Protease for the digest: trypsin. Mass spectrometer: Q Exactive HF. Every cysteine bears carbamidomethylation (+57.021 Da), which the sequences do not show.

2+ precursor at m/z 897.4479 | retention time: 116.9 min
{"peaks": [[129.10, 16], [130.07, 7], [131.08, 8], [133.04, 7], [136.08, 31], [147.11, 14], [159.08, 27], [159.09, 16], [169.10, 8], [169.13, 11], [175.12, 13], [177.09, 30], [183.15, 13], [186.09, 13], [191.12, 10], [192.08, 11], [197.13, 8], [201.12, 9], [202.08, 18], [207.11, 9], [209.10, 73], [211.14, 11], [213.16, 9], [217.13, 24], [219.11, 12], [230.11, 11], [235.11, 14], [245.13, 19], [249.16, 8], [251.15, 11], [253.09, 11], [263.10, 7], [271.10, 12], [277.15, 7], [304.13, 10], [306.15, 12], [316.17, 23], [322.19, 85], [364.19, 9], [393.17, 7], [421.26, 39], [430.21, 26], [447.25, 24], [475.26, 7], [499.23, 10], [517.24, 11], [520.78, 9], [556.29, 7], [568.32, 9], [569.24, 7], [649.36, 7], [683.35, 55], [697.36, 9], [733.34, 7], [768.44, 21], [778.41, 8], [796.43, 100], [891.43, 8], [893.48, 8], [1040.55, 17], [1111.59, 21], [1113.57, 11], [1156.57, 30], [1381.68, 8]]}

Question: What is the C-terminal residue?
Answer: Alanine, A.

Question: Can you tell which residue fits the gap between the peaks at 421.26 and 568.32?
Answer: The peaks are 147.06 apart, matching phenylalanine (F) with residue mass 147.07.

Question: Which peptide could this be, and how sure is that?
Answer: AHLVFDLPFANSSFASA
Match confidence: very high, 99%
Next best: n/a

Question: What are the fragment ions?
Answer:
159.08: y2-H2O
177.09: y2
183.15: int(LP-CO)
186.09: int(AN)
191.12: int(FA-CO)
202.08: int(NS)
207.11: int(SF-CO)
209.10: b2
211.14: int(LP)
213.16: int(LV)
217.13: int(PF-CO)
219.11: int(FA)
230.11: y3-H2O
235.11: int(SF)
245.13: int(PF)
251.15: int(HL)
263.10: int(FD)
306.15: int(SFA)
316.17: int(PFA)
322.19: b3
393.17: int(SSFA)
421.26: b4
430.21: int(PFAN)
447.25: b8(2+)
475.26: int(LVFD)
517.24: int(PFANS)
520.78: b9(2+)
568.32: b5
683.35: b6
768.44: a7
796.43: b7
893.48: b8
1040.55: b9
1111.59: b10
1381.68: b13-H2O

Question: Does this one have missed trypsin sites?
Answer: No, none.

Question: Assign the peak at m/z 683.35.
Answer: m/z 683.35 is due to b6, that is, the first 6 residues (AHLVFD), charge 1+.

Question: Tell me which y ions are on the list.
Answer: y2.